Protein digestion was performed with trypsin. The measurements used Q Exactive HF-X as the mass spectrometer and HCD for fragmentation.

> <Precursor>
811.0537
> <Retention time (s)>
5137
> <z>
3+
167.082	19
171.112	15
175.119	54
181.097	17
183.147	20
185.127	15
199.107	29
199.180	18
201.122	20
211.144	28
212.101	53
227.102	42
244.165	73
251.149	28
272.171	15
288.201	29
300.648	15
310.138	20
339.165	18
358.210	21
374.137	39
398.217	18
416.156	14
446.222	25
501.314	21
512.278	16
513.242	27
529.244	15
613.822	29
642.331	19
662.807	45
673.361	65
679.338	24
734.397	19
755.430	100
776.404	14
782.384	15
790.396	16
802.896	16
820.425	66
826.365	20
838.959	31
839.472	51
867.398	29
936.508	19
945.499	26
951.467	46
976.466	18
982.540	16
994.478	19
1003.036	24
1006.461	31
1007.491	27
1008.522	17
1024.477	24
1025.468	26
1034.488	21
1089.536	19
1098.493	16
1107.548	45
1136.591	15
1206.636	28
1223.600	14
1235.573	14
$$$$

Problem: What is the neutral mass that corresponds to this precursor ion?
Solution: Multiplying (m/z − 1.00728) by 3 gives a neutral mass of 2430.139 Da.

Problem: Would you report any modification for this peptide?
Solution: Yes, it carries oxidation on M13.

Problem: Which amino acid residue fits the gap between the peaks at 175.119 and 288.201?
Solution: Between the peaks lies a gap of 113.082, matching leucine or isoleucine (L/I), for which the residue mass is 113.084.

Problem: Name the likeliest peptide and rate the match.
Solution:
1. LADELHMPSLPEM[Oxidation]MFGDNVLR (prob. 0.98)

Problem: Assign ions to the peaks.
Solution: 175.12 [y1] | 288.20 [y2] | 501.31 [y4] | 673.36 [y6] | 820.43 [y7] | 951.47 [y8] | 1098.49 [y9] | 662.81 [y11 2+] | 185.13 [b2] | 679.34 [b6] | 994.48 [b9] | 1107.55 [b10] | 976.47 [b9-H2O] | 1089.54 [b10-H2O] | 374.14 [internal-PEM[Oxidation]]

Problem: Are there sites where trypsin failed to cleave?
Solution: No, none.

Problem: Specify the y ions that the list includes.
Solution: y1, y2, y4, y6, y7, y8, y9 and y11.

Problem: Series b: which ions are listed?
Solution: b2, b6, b9 and b10.

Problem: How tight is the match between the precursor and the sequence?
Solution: The error is +0.5 ppm, given a calculated m/z of 811.0533.